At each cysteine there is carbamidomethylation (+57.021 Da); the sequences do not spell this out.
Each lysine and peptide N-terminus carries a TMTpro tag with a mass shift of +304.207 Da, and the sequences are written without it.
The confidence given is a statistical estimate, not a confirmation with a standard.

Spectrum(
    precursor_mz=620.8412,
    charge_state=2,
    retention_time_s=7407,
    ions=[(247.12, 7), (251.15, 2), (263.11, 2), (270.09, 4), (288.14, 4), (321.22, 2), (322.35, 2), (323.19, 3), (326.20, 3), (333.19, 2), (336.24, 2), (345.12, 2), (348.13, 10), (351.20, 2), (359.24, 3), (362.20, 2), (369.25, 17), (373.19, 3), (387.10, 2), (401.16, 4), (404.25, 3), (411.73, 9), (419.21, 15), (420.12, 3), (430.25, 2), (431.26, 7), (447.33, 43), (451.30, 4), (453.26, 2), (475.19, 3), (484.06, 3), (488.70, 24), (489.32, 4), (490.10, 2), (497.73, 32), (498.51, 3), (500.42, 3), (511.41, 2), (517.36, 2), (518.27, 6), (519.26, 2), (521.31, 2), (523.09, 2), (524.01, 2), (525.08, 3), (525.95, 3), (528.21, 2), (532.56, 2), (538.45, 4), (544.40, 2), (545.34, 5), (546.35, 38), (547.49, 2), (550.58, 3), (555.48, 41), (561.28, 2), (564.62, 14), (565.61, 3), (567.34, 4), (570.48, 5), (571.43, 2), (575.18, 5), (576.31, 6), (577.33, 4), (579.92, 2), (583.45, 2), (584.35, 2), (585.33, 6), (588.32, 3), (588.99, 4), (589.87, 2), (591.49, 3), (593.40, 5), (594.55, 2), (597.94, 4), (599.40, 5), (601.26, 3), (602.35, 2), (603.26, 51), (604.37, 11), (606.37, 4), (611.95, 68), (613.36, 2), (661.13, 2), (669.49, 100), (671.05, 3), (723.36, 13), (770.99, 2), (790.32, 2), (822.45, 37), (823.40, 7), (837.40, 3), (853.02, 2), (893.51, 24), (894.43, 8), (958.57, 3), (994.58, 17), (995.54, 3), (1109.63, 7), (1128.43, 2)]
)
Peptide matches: {"VGDFVATDL": 0.99}
PTMs: only the fixed ones
Elemental formula: C50[13C]7H90N10[15N]2O18
Intensity explained: 29%
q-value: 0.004
Protein's organism: Homo sapiens
Observed mass: 1239.668 Da
Termini: one end was not made by the enzyme
Residues the ladder does not order: G2-D3
Peak labels: y2 247.12, y3 348.13, y4 419.21, y5 518.27, y8 837.40, b1 404.25, b3 576.31, b4 723.36, b5 822.45, b6 893.51, b7 994.58, b8 1109.63, y4-H2O 401.16, parent-H2O²⁺ 611.95, y4 iso1 420.12, y5 iso1 519.26, b5 iso1 823.40, b6 iso1 894.43, b7 iso1 995.54

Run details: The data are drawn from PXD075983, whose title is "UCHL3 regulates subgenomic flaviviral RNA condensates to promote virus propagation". Species of origin: Homo sapiens. The proteins underwent trypsin digestion. Precursors were fragmented using CID; instrument: Q Exactive HF. Fragment masses are of low resolution, good to about 0.5 m/z.